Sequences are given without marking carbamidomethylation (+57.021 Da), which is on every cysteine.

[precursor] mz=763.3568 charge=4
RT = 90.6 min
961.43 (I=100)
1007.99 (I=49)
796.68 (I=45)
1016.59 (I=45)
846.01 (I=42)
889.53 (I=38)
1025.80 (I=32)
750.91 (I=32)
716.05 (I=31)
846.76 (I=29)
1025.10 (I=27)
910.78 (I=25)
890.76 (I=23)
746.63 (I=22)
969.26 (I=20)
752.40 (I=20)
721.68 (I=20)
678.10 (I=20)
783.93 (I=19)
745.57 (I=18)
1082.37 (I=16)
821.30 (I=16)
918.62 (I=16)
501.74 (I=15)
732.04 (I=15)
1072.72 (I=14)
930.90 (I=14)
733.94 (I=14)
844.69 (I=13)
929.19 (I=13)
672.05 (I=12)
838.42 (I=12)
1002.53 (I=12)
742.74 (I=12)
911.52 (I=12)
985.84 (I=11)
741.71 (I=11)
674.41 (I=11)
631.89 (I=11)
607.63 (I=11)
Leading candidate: KMDADLSQLQTEVEEAVQECRNAEEK [very high, 99%]
Modifications: only the fixed ones; Elemental formula: C123H204N36O50S2; Calculated mass: 3049.3968 Da; Mass error: +0.4 ppm; Share of listed intensity explained: 39%; Cleavages seen: 10 of 25; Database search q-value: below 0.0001; Protein: Myosin-7 (Myh7, Q91Z83)
Assignments: 961.43: y16++ | 796.68: y13++ | 846.01: y14++ | 889.53: b8+ | 1025.10: y17++ | 910.78: y15++ | 821.30: b21+++ | 501.74: b9++ | 732.04: y12++ | 1002.53: b9+ | 674.41: b6+ | 631.89: y10++

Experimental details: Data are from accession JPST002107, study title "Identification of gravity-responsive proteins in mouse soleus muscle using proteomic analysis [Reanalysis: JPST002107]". organism=Mus musculus. Recorded for this sample: strain: C57BL/6J; material: soleus muscle; treatment: hypergravity. Enzyme used for proteolysis: trypsin. Measurements were performed with LTQ Orbitrap Elite as the instrument. Fragment masses are of low resolution, good to about 0.5 m/z.